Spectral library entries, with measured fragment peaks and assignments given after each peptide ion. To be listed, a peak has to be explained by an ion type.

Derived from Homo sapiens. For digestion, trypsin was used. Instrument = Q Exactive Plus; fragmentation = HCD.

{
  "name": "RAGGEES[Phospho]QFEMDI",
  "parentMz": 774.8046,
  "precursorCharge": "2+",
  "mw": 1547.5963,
  "mz": [102.0556, 104.0533, 120.0810, 132.1021, 219.0797, 228.1458, 247.0749, 247.1287, 277.1179, 378.1683, 399.1811, 472.7159, 537.2344, 600.2738, 669.2935, 797.3530, 944.4263, 1042.3942, 1073.4642, 1171.4432, 1204.5018, 1319.5372],
  "i": [28, 45, 100, 26, 14, 15, 59, 82, 34, 14, 41, 36, 28, 21, 20, 94, 31, 18, 72, 33, 20, 16],
  "ion": ["immonium E", "immonium M", "immonium F", "y1", "int MD-CO", "b2", "int MD", "y2", "int FE", "y3", "b8-H3PO4^2", "b9-H3PO4^2", "b10-H3PO4^2", "b6", "b7-H3PO4", "b8-H3PO4", "b9-H3PO4", "b9", "b10-H3PO4", "b10", "b11-H3PO4", "b12-H3PO4"]
}
Estimated probability: 99%